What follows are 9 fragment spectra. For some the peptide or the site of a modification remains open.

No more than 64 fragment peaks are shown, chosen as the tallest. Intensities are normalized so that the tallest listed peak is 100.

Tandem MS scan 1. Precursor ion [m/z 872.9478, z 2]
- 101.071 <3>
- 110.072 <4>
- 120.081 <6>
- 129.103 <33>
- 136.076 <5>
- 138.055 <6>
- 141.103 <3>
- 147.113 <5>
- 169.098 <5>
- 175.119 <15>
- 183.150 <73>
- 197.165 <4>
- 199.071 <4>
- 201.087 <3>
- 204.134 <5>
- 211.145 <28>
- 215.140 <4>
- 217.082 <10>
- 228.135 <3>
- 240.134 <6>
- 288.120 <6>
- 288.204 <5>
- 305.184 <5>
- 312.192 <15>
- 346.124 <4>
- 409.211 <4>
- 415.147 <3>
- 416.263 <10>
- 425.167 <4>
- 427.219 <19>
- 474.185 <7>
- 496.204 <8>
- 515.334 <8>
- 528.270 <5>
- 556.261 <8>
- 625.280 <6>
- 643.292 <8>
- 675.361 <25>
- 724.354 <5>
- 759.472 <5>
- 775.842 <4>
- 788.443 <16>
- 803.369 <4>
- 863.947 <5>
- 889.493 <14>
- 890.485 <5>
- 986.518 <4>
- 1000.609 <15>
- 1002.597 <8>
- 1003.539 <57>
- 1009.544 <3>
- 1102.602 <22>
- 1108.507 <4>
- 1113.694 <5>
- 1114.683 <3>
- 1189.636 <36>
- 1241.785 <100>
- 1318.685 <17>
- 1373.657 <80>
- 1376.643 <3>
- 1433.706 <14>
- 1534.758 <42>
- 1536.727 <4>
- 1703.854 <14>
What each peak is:
  183.150 a2
  1003.539 y8
  1534.758 y13
  1189.636 y10
  211.145 b2
  675.361 y5
  1102.602 y9
  427.219 b4
  1318.685 y11
  788.443 y6
  175.119 y1
  312.192 b3
  889.493 y7
  1433.706 y12
  416.263 y3
  217.082 int. TD
  556.261 b5
  515.334 y4
  643.292 b6
  625.280 b6-H2O
  863.947 precursor-H2O 2+
  724.354 b7-H2O
  528.270 a5
  288.204 y2
  409.211 b4-H2O
  215.140 int. IT
  986.518 y8-NH3
  199.071 int. TD-H2O
  346.124 int. TDE
  101.071 immonium Q
  228.135 int. VQ
Call: PITDESVNTLC[+57.0215]VQLR
Estimated confidence: high
Intensity explained: 57% | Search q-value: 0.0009 | Protein match: Paraflagellar rod component (Tb10.6k15.0810, Q38A18) | Residues: 635-649 | Protein's organism: Trypanosoma brucei | Order taken from the database: P1-I2

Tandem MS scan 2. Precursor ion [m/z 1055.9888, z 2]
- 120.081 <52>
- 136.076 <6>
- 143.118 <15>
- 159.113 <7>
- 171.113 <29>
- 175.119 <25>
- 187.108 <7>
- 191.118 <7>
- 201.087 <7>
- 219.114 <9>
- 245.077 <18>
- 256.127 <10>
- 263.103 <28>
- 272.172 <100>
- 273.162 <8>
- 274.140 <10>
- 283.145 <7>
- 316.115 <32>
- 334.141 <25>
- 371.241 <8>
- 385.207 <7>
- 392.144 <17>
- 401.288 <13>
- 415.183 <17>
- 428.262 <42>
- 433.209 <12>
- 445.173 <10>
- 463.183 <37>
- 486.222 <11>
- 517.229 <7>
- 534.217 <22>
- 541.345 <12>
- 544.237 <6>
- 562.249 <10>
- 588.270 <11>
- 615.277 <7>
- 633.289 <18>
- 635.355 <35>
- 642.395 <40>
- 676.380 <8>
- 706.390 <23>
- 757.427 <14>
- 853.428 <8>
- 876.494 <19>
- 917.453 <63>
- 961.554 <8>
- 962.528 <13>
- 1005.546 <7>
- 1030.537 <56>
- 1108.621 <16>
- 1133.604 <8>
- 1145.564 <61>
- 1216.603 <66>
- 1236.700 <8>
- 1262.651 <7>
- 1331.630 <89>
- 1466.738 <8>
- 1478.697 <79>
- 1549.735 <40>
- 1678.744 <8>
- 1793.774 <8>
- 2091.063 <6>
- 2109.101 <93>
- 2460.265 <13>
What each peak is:
  1145.564 y9
  1030.537 y8
  120.081 immonium F
  171.113 a2
  175.119 y1
  401.288 y3
  433.209 b4
  1678.744 y13
  544.237 b5-NH3
Call: TPFSQFEEDQEQEDLLR
Estimated confidence: very low

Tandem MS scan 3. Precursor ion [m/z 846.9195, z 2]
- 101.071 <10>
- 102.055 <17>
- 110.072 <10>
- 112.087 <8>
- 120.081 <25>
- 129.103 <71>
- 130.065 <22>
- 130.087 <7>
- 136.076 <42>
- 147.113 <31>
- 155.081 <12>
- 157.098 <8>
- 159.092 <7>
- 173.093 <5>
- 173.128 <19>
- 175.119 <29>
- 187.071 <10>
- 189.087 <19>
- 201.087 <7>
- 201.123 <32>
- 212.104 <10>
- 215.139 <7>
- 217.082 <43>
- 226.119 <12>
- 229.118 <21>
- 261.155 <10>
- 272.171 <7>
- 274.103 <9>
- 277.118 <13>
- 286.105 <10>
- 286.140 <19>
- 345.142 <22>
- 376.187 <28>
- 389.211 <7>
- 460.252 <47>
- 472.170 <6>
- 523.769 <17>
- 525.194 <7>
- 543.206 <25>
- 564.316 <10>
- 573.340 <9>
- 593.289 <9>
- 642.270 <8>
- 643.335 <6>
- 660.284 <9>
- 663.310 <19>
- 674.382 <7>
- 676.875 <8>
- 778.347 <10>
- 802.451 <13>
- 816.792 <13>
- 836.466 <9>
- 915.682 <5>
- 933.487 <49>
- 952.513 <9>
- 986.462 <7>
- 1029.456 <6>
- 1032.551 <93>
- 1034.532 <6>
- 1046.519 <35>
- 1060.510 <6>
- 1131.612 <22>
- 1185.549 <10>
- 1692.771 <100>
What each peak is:
  1032.551 y9
  129.103 y1-H2O
  933.487 y8
  460.252 y4
  217.082 b2
  147.113 y1
  543.206 b6-H2O
  1131.612 y10
  345.142 int. SEGA
  189.087 a2
  102.055 immonium E
  802.451 y7
  101.071 immonium Q
  286.105 b3-H2O
  261.155 y2
  573.340 y5
  660.284 b7
  274.103 int. SEG
  642.270 b7-H2O
  130.087 y1-NH3
  389.211 y3
  674.382 y6
  472.170 b5-H2O
Call: SESEGAVVMQTLAQNK isolated at M+1
Estimated confidence: high
Intensity explained: 46% | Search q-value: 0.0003 | Protein match: CHAT domain-containing protein (Tb10.70.5860, Q38C46) | Residues: 1160-1175 | Protein's organism: Trypanosoma brucei | Order taken from the database: S1-E2, S3-A6

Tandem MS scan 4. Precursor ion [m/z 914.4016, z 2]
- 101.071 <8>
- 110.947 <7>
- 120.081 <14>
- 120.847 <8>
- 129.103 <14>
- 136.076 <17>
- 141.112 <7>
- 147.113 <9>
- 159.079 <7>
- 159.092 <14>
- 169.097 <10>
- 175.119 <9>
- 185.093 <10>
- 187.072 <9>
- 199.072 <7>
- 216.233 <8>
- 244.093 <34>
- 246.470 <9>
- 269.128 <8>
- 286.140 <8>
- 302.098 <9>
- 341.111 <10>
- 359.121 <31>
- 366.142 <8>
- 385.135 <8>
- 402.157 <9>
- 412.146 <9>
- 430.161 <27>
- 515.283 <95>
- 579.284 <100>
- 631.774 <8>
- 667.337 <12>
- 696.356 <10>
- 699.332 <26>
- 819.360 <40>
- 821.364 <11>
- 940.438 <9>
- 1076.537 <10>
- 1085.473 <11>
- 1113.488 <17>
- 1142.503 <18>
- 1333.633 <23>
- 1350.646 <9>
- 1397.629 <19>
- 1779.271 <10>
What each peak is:
  579.284 y5
  515.283 y5-CH4SO
  819.360 y16-NH3 2+
  244.093 b3
  359.121 b4
  430.161 b5
  699.332 y13 2+
  1397.629 y13
  1142.503 y10
  129.103 y1-H2O
  120.081 immonium F
  341.111 b4-H2O
  185.093 int. PS
  169.097 int. AP
  187.072 int. DA
  147.113 y1
  302.098 int. DAD
  412.146 b5-H2O
  286.140 int. PST
  159.079 int. SA
Call: GDADAPSAGPFFDPSTM[+15.9949]K isolated at M+1
Estimated confidence: fairly high
Intensity explained: 66% | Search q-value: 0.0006 | Protein match: Nucleoside phosphorylase, putative (Tb08.29H22.830, Q57VZ2) | Residues: 117-134 | Protein's organism: Trypanosoma brucei | Order taken from the database: G1-A3, P6-A8, G9-D13, P14-M17

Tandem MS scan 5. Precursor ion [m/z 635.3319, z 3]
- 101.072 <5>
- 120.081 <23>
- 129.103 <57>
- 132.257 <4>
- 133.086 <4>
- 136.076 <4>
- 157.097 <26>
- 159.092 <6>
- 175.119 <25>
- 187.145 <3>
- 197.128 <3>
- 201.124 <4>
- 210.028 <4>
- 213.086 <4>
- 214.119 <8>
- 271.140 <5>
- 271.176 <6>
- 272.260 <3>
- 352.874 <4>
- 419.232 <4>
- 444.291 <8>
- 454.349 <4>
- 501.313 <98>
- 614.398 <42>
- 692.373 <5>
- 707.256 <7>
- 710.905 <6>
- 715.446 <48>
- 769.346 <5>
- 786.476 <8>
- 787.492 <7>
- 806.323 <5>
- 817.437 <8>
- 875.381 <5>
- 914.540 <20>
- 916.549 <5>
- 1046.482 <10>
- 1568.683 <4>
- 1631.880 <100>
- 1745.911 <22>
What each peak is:
  501.313 y5
  129.103 a2
  715.446 y7
  614.398 y6
  157.097 b2
  175.119 y1
  914.540 y10
  214.119 int. VN
  786.476 y8
  444.291 y4
  707.256 b7
  271.176 y2-NH3
  271.140 b3
  806.323 b8
Call: GVNPDEAVALGAATLGGVLR + an aluminium ion in place of three protons (+23.958 Da) (site open)
Estimated confidence: fairly high
Protein match: Heat shock 70 kDa protein, mitochondrial, putative (Tb06.4F7.750, Q585X3) | Residues: 384-403 | Protein's organism: Trypanosoma brucei

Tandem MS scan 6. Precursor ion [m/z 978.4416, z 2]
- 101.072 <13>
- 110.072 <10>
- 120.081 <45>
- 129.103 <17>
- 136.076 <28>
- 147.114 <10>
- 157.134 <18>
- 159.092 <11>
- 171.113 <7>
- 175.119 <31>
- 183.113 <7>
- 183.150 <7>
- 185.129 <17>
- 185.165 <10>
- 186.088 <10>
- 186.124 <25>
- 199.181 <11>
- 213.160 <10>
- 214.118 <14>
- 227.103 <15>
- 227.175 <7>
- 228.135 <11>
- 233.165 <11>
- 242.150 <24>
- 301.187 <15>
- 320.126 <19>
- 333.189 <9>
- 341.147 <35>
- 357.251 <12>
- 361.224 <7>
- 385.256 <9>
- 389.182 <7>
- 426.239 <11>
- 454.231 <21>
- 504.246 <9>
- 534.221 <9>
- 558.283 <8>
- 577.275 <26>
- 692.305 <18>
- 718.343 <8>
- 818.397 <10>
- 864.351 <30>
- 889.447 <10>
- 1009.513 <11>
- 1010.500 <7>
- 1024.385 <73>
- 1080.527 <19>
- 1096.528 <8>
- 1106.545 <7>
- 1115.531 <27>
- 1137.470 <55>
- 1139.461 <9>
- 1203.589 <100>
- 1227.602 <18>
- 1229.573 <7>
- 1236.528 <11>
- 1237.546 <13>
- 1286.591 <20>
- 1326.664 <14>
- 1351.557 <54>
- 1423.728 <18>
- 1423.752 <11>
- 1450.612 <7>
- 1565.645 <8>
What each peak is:
  1024.385 y8
  1137.470 y9
  1351.557 y11
  120.081 immonium F
  175.119 y1
  864.351 y7
  577.275 y4
  242.150 b3
  320.126 int. GFD
  692.305 y5
  157.134 a2
  185.129 b2
  1236.528 y10
  504.246 b5
  1565.645 y13
  718.343 b7
  1450.612 y12
Call: ALGFDVDVIC[+57.0215]GDDLC[+57.0215]ER isolated at M+2
Estimated confidence: high
Intensity explained: 40% | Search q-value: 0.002 | Protein match: Aminopeptidase, putative (Tb11.02.4440, Q385B0) | Residues: 235-251 | Protein's organism: Trypanosoma brucei | Order taken from the database: A1-L2, G11-D12, L14-E16

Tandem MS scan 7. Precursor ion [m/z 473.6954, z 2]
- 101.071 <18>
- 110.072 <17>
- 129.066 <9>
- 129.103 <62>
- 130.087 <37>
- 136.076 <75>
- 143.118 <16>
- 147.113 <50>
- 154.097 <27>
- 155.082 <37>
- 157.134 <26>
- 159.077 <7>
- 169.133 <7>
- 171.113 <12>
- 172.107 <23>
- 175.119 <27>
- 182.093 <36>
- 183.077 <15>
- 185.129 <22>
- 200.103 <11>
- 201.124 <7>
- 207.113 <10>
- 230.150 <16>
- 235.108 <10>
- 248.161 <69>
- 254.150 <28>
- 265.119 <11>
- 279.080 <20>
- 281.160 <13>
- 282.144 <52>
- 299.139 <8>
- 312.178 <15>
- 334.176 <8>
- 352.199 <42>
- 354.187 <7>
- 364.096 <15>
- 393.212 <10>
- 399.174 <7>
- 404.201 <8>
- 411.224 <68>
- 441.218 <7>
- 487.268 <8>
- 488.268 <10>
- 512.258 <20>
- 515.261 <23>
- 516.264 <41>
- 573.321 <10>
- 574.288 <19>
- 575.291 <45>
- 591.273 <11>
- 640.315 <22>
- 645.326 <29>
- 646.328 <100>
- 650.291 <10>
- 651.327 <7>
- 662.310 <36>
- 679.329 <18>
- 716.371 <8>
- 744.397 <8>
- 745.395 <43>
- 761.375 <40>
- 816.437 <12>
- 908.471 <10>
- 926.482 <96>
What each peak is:
  136.076 immonium Y
  175.119 y1
  640.315 y6
  279.080 a2
  512.258 y4
  110.072 immonium H
  312.178 y2
  364.096 b3
  441.218 y3
Call: C[+39.9949]YGAAEHR
Estimated confidence: low

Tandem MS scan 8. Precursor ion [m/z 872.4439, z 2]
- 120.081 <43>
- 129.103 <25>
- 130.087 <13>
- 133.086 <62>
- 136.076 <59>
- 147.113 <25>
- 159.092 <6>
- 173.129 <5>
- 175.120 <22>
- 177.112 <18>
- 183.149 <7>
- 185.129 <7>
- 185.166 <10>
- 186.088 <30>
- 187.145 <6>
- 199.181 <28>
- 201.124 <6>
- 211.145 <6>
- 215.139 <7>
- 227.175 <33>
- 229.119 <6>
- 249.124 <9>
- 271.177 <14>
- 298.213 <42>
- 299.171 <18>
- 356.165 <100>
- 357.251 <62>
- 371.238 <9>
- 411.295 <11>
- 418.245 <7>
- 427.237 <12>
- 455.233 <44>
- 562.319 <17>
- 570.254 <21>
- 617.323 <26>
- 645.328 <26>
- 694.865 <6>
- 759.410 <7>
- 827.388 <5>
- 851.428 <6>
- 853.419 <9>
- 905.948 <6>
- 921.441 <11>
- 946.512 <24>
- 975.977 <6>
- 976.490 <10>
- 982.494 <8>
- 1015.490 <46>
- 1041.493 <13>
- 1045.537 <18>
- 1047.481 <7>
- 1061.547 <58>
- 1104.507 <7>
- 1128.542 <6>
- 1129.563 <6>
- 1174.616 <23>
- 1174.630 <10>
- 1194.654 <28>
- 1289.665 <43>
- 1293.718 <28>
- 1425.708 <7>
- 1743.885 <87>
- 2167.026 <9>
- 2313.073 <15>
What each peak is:
  356.165 b3
  1743.885 precursor
  1061.547 y10
  455.233 b4
  1289.665 y12
  645.328 y12 2+
  129.103 y1-H2O
  147.113 y1
  946.512 y9
  570.254 b5
  562.319 y5
  130.087 y1-NH3
  427.237 a4
  1174.630 y11
  694.865 y13 2+
Call: C[+39.9949]VLVDIDGDVIEASKK
Estimated confidence: low

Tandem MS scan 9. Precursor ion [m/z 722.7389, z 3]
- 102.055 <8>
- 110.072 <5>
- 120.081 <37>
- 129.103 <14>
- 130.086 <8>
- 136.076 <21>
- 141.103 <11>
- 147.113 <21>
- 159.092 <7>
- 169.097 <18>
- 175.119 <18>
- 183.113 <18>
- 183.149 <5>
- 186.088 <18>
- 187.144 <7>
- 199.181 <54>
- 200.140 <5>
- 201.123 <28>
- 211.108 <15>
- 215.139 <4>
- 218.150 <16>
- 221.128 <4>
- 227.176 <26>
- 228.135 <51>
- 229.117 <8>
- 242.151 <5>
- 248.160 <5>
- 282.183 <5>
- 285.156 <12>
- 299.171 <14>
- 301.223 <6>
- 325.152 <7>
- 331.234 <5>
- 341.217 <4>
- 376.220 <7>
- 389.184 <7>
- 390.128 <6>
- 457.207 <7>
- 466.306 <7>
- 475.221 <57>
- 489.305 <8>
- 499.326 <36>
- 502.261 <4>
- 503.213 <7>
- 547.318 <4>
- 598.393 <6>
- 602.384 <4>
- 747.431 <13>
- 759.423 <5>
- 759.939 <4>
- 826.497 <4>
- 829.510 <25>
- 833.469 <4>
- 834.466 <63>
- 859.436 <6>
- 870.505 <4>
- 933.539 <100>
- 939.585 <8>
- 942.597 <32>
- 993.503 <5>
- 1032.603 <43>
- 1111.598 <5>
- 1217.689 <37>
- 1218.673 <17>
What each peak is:
  228.135 b2
  120.081 immonium F
  499.326 y5
  201.123 y2-NH3
  147.113 y1
  218.150 y2
  211.108 b2-NH3
  299.171 b3
  129.103 y1-H2O
  130.086 y1-NH3
  939.585 y9
  102.055 immonium E
  598.393 y6
  282.183 int. PAL
  331.234 y3
  200.140 a2
  110.072 immonium H
  826.497 y8
Call: LNATTFVEGGHVLDLVPALAK isolated at M+1
Estimated confidence: high
Intensity explained: 28% | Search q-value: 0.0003 | Protein match: RNA cytidine acetyltransferase (Tb05.3C6.740, Q582B4) | Residues: 857-877 | Protein's organism: Trypanosoma brucei | Order taken from the database: L1-N2, T4-V12, D14-L15, P17-A18

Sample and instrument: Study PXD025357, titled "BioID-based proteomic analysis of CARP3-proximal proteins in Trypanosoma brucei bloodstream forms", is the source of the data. Taxonomy: Trypanosoma brucei. The study asks which proteins lie close to the flagellar tip protein CARP3, which is needed for social motility and tsetse fly salivary gland colonization in Trypanosoma brucei. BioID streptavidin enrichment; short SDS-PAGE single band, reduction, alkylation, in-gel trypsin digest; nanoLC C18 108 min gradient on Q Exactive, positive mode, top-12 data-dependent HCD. The proteins underwent trypsin digestion. Tandem mass spectra were obtained on Q Exactive. Peaks come from MaxQuant's processed lists, in which most multiply charged fragments are given as 1+.